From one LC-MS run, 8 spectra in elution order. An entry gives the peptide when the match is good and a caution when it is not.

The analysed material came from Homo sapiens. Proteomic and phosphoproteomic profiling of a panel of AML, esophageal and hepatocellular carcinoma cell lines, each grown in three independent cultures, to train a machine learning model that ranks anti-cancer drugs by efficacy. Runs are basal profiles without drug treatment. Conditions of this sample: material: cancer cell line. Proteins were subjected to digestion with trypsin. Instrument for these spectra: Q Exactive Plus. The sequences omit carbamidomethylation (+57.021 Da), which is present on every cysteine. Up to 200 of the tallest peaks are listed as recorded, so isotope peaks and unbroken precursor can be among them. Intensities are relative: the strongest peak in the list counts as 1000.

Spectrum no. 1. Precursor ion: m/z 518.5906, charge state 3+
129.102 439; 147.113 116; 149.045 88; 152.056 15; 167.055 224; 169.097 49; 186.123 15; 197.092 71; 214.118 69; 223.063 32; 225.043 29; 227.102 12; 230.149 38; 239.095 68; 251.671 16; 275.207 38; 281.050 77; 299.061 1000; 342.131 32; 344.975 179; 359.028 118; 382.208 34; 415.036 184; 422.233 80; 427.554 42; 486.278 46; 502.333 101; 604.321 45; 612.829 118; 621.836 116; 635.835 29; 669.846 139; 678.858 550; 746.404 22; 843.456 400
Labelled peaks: 129.10 (y(1)-H2O+), 147.11 (y(1)+), 186.12 (a(2)+), 197.09 (b(2)-NH3+), 214.12 (b(2)+), 251.67 (y(5)++), 275.21 (y(2)+), 342.13 (internal PED), 422.23 (y(8)++), 486.28 (y(9)++), 502.33 (y(5)+), 621.84 (y(12)-H3PO4++), 678.86 (y(13)-H3PO4++), 746.40 (y(7)+), 843.46 (y(8)+)
Ranked matches:
- VNS[Phospho]TTKPEDGGLKK (75%)
- VNST[Phospho]TKPEDGGLKK (20%)
- VNSTT[Phospho]KPEDGGLKK (5%)
Same sequence; the site is what is uncertain.

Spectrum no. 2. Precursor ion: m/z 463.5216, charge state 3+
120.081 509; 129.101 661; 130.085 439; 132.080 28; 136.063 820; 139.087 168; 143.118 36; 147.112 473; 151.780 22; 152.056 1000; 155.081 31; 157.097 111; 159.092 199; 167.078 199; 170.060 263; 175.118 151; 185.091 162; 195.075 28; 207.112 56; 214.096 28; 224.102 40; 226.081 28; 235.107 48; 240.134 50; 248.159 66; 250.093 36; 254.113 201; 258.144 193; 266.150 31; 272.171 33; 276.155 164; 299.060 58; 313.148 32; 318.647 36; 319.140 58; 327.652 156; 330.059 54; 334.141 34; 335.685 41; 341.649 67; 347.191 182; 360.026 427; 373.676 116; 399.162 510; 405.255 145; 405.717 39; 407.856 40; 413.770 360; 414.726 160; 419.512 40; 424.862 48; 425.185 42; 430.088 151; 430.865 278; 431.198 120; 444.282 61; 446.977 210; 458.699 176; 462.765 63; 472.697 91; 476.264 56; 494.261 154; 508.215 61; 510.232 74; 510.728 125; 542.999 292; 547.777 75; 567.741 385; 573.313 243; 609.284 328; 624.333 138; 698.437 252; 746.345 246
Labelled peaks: 120.08 (imm F), 129.10 (y(1)-H2O+), 130.09 (y(1)-NH3+), 147.11 (y(1)+), 254.11 (b(3)-H3PO4+), 258.14 (y(2)-H2O+), 276.16 (y(2)+), 313.15 (internal PSQ), 334.14 (internal DFA), 341.65 (b(6)-H3PO4++), 347.19 (y(3)+), 373.68 (y(6)++), 399.16 (b(7)-H3PO4++), 407.86 (y(10)+++), 430.87 (precursor-H3PO4+++), 431.20 (precursor-H3PO4+++ iso1), 472.70 (b(8)-H3PO4++), 494.26 (y(4)+), 508.22 (b(9)-H3PO4++), 510.23 (y(8)-H2O++), 510.73 (y(8)-NH3++), 609.28 (y(5)+), 746.35 (y(6)+)
Ranked matches:
- S[Phospho]PSQYHDFAEK (75%)
- SPS[Phospho]QYHDFAEK (20%)
Same sequence; the site is what is uncertain.

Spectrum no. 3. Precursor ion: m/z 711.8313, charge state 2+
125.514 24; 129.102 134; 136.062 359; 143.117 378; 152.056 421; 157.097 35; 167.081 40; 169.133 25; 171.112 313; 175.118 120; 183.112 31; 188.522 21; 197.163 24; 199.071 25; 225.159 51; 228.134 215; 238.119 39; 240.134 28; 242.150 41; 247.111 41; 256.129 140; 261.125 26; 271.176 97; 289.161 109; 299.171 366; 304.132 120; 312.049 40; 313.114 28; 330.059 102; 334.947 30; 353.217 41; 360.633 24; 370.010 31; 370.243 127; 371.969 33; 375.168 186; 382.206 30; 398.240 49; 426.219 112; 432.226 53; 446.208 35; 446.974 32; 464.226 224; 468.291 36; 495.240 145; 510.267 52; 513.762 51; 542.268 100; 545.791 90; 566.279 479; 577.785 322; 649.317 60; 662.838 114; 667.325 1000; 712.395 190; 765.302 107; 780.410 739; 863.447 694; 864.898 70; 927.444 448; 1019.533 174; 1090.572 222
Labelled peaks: 129.10 (internal GV-CO), 143.12 (a(2)+), 157.10 (internal GV), 171.11 (b(2)+), 175.12 (y(1)+), 228.13 (internal VAG), 242.15 (b(3)+), 247.11 (internal VM[Oxidation]), 261.13 (internal M[Oxidation]I), 271.18 (a(4)+), 289.16 (y(2)+), 299.17 (b(4)+), 304.13 (internal GVM[Oxidation]), 370.24 (a(5)+), 375.17 (internal AGVM[Oxidation]), 398.24 (b(5)+), 426.22 (y(3)+), 464.23 (y(8)-H3PO4++), 495.24 (y(4)-H3PO4+), 513.76 (y(9)-H3PO4++), 542.27 (y(10)-H3PO4++), 566.28 (y(5)-H3PO4+), 577.79 (y(11)-H3PO4++), 662.84 (precursor-H3PO4++), 667.33 (y(6)-H3PO4+), 765.30 (y(6)+), 780.41 (y(7)-H3PO4+), 927.44 (y(8)-H3PO4+)
Ranked matches:
- AVAGVM[Oxidation]ITAS[Phospho]HNR (99%)
Monoisotopic mass: 1421.6486 Da
Residues the ladder does not order: A1-V2, M6-I7, T8-S10

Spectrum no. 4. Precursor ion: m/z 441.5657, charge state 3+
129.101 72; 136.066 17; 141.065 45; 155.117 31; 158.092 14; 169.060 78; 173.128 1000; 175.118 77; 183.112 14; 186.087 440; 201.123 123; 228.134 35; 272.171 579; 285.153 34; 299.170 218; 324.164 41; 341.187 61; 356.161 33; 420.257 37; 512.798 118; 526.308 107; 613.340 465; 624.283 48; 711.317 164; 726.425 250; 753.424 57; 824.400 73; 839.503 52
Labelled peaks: 158.09 (y(1)-NH3+), 173.13 (a(2)+), 175.12 (y(1)+), 183.11 (b(2)-H2O+), 186.09 (internal AN), 201.12 (b(2)+), 228.13 (internal NL), 272.17 (y(2)+), 285.15 (internal VAN), 299.17 (internal ANL), 356.16 (y(6)++), 420.26 (y(8)-H3PO4++), 512.80 (y(10)-H3PO4++), 526.31 (y(5)-H3PO4+), 613.34 (y(6)-H3PO4+), 624.28 (y(5)+), 711.32 (y(6)+), 726.43 (y(7)-H3PO4+), 824.40 (y(7)+), 839.50 (y(8)-H3PO4+)
Ranked matches:
- TVANLLSGKS[Phospho]PR (99%)
Monoisotopic mass: 1321.6755 Da
Residues the ladder does not order: T1-V2, A3-L5, G8-S10

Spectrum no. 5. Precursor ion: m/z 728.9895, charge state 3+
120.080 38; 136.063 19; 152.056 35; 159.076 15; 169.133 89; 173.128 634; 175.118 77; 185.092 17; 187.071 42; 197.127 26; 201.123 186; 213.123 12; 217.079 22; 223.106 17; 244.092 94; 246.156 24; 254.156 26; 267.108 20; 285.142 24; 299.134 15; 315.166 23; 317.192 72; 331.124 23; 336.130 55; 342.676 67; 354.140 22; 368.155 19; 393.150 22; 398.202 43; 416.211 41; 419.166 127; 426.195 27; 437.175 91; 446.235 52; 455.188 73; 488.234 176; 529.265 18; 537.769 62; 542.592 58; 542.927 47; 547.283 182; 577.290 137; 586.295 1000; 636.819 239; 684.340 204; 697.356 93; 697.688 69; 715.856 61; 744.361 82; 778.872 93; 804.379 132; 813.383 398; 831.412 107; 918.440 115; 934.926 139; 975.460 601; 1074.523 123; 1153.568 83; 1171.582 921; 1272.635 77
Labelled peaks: 120.08 (imm F), 159.08 (internal GT), 169.13 (internal PV-CO), 173.13 (a(2)+), 175.12 (y(1)+), 187.07 (internal GE), 197.13 (internal PV), 201.12 (b(2)+), 217.08 (internal ES), 244.09 (internal GGE), 246.16 (y(2)+), 315.17 (b(4)+), 317.19 (y(3)+), 331.12 (internal GGES), 342.68 (y(6)++), 368.16 (internal HTE), 416.21 (y(7)++), 426.20 (b(5)-H2O+), 446.24 (y(4)+), 488.23 (y(9)++), 537.77 (y(10)++), 547.28 (y(5)+), 577.29 (y(11)-H2O++), 586.30 (y(11)++), 636.82 (y(12)++), 684.34 (y(6)+), 715.86 (y(14)++), 744.36 (y(15)++), 778.87 (y(16)-H3PO4++), 831.41 (y(7)+), 918.44 (y(8)+), 975.46 (y(9)+), 1074.52 (y(10)+), 1153.57 (y(11)-H2O+), 1171.58 (y(11)+), 1272.64 (y(12)+)
Ranked matches:
- SLGGESS[Phospho]GGTTPVGSFHTEAAR (85%)
- SLGGES[Phospho]SGGTTPVGSFHTEAAR (15%)
Same sequence; the site is what is uncertain.
Monoisotopic mass: 2183.9485 Da
Residues the ladder does not order: S1-L2, E5-S7, G9-T10

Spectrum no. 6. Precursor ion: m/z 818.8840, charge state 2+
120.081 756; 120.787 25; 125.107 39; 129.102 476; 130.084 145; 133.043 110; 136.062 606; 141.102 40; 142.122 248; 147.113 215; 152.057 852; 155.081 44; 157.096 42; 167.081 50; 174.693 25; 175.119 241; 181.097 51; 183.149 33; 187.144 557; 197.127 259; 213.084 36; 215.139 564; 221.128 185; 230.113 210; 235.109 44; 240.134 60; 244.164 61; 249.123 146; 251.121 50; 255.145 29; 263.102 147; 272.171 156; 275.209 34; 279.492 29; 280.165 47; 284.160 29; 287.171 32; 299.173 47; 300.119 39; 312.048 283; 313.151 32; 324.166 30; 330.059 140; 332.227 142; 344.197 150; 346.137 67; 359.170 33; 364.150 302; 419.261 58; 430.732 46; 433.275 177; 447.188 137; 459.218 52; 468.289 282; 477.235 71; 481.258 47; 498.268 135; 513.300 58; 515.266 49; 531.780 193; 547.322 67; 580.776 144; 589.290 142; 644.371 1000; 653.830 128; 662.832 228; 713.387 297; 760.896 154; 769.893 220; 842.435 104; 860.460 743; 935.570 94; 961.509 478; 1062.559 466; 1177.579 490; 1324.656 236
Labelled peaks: 120.08 (imm F), 129.10 (y(1)-H2O+), 130.08 (y(1)-NH3+), 147.11 (y(1)+), 187.14 (a(2)+), 197.13 (b(2)-H2O+), 215.14 (b(2)+), 221.13 (internal TF-CO), 235.11 (internal FD-CO), 249.12 (internal TF), 263.10 (internal FD), 275.21 (y(2)+), 287.17 (internal TGK), 313.15 (internal PNT), 332.23 (y(3)+), 344.20 (b(3)-H2O+), 346.14 (internal TFD-H2O), 364.15 (internal TFD), 430.73 (y(8)-H3PO4++), 433.28 (y(4)+), 459.22 (b(4)-H2O+), 477.24 (b(4)+), 481.26 (y(9)-H3PO4++), 498.27 (internal PNTGK), 531.78 (y(10)-H3PO4++), 547.32 (y(5)+), 580.78 (y(10)++), 589.29 (y(11)-H3PO4++), 644.37 (y(6)+), 662.83 (y(12)-H3PO4++), 713.39 (y(7)-H3PO4+), 769.89 (precursor-H3PO4++), 860.46 (y(8)-H3PO4+), 961.51 (y(9)-H3PO4+), 1062.56 (y(10)-H3PO4+), 1177.58 (y(11)-H3PO4+), 1324.66 (y(12)-H3PO4+)
Ranked matches:
- LTFDTTFS[Phospho]PNTGKK (99%)
Monoisotopic mass: 1635.7546 Da
Residues the ladder does not order: L1-T2, F3-D4, T5-S8

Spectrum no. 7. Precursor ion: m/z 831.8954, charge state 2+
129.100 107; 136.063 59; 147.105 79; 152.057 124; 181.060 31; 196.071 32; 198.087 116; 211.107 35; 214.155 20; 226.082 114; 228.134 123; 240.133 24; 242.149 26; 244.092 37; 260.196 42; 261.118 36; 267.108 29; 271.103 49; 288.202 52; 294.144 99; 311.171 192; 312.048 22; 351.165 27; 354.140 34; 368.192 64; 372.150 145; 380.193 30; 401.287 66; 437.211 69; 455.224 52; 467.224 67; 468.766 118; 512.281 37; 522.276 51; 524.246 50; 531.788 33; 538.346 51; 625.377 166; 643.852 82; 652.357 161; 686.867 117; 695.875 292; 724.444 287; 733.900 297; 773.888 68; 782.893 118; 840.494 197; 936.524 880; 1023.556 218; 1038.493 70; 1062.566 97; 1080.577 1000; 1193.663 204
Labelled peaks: 214.16 (internal QL-CO), 242.15 (internal QL), 244.09 (b(3)-H3PO4+), 288.20 (y(2)+), 372.15 (b(4)-H3PO4+), 401.29 (y(3)+), 468.77 (y(8)++), 512.28 (y(9)++), 531.79 (y(10)-H2O++), 538.35 (y(4)+), 625.38 (y(5)+), 652.36 (y(12)-H2O++), 695.88 (y(13)-H3PO4++), 724.44 (y(6)+), 936.52 (y(8)+), 1023.56 (y(9)+), 1062.57 (y(10)-H2O+), 1080.58 (y(10)+), 1193.66 (y(11)+)
Ranked matches:
- SSS[Phospho]QLGSPDVSHLIR (90%)
- S[Phospho]SSQLGSPDVSHLIR (5%)
Same sequence; the site is what is uncertain.
Monoisotopic mass: 1661.7774 Da
Residues the ladder does not order: S1-Q4, P8-D9, I14-R15

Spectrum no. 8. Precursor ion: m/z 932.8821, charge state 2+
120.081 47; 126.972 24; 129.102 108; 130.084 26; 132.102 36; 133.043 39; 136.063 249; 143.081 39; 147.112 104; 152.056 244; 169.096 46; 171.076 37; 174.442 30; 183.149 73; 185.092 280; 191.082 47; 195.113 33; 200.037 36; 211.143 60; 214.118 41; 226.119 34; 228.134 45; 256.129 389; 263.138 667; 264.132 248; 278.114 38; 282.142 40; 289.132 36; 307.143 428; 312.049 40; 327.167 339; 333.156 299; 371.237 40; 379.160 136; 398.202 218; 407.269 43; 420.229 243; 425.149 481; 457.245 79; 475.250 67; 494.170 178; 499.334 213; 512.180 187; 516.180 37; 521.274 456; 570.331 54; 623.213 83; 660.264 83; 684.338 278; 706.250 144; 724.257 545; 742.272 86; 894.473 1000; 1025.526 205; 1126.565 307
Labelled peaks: 129.10 (y(1)-H2O+), 130.08 (y(1)-NH3+), 133.04 (imm C(cam)), 147.11 (y(1)+), 183.15 (internal PL-CO), 191.08 (b(2)-H2O+), 211.14 (internal PL), 278.11 (b(3)-H3PO4+), 289.13 (y(2)-H2O+), 307.14 (y(2)+), 420.23 (y(3)+), 425.15 (b(4)-H3PO4+), 512.18 (b(5)-H3PO4+), 521.27 (y(4)+), 684.34 (y(5)+), 742.27 (b(7)-H3PO4+), 894.47 (y(7)+), 1025.53 (y(8)+), 1126.57 (y(9)+)
Ranked matches:
- [Gln->pyro-Glu]-QPS[Phospho]M[Oxidation]SETMPLYTLCK (75%)
- [Gln->pyro-Glu]-QPSM[Oxidation]S[Phospho]ETMPLYTLCK (25%)
Same sequence; the site is what is uncertain.